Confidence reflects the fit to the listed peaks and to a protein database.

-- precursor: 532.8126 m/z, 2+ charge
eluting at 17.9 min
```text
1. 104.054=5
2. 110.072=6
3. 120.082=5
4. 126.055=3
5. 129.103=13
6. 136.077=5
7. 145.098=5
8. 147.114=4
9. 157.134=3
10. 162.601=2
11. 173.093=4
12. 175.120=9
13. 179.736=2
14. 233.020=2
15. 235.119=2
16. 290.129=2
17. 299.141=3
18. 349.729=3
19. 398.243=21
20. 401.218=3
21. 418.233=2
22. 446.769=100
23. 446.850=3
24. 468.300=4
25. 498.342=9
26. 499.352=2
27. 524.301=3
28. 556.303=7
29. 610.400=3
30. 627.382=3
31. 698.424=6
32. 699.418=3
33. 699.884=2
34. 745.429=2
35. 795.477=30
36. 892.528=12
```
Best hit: ATPPAEPILR
Chance of being right: 0.99
Monoisotopic mass: 1063.6026 Da; Precursor mass error: +7.6 ppm; Bond coverage: 6 of 9; Observed mass: 1063.611 Da; Cleavage: one end was not made by the enzyme
Identified fragments:
145.098,a(2)
173.093,b(2)
175.120,y(1)
398.243,y(7)²⁺
446.769,y(8)²⁺
498.342,y(4)
524.301,precursor-NH3²⁺
627.382,y(5)
698.424,y(6)
795.477,y(7)
892.528,y(8)

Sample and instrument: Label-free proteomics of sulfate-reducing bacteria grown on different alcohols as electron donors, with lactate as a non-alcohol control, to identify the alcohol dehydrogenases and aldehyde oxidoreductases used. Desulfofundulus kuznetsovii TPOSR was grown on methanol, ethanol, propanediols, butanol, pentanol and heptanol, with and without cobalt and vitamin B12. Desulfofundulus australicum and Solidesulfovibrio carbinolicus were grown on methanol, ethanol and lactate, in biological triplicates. The sample: material: cells; genotype: wild type; treatment: electron donor: ethanol; dose: 20 mM; medium: sulfate basal medium with cobalt and vitamin B12; time: mid-exponential phase. enzyme=trypsin. Peptides were fragmented with HCD and the spectra were recorded on Orbitrap Exploris 480.